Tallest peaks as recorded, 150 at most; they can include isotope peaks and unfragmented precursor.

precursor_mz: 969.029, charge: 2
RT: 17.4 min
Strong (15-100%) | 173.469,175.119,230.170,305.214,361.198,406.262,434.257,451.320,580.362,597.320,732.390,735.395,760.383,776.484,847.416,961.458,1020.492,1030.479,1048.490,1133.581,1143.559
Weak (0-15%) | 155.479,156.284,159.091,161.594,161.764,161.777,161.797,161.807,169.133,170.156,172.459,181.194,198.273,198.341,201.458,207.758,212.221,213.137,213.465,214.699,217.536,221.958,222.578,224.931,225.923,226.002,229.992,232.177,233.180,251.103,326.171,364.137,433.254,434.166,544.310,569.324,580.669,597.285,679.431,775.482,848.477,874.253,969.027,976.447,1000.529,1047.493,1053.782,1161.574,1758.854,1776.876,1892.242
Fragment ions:
451.320,y_1
580.362,y_2
679.431,y_3
776.484,y_4
434.257,b_1
597.320,b_2
760.383,b_3
847.416,b_4
961.458,b_5
1048.490,b_6
1161.574,b_7
1030.479,b_6-H2O
1143.559,b_7-H2O
406.262,a_1
569.324,a_2
732.390,a_3
1020.492,a_6
1133.581,a_7
969.027,precursor(2+)
251.103,internal YS
326.171,internal PVE
305.214,cleaved tag
Possible peptides:
#1 (+304.21)-EYYSNSLPVEK(+304.21) - very strong
Formula: C74[13C]14H137N19[15N]2O27
Monoisotopic mass: 1936.0403 Da
Matched intensity: 56%
Cleavages seen: 10 of 10
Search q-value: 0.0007
Protein match: Ribonucleoside-diphosphate reductase small chain 2 (RNR4, P49723)
Location: 256-266
Measured neutral mass: 1936.043 Da

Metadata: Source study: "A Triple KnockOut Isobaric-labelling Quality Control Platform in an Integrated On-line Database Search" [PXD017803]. Sampled organism(s): Saccharomyces cerevisiae. Peptides were generated by digestion with trypsin. MS2 fragmentation method: HCD.